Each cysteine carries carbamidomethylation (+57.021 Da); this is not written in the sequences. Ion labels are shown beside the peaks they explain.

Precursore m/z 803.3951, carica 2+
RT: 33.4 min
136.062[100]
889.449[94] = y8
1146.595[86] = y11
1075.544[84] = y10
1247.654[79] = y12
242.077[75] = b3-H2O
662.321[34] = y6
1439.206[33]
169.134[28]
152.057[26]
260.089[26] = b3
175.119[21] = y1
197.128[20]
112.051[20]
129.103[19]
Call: DGSVTASVQVTNTGNR
ID confidence: 90%
Modified residues: none
Formula: C63H108N22O27
Precursor mass error: +0.1 ppm
Intensity explained: 67%
Cleavages seen: 7 of 15
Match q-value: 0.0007

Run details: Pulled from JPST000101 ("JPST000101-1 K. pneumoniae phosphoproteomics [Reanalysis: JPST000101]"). The sample was taken from Klebsiella pneumoniae. Conditions of this sample: extract: phosphopeptide enrichment. The peptides come from proteins digested with trypsin. Mass spectrometer: TripleTOF 5600.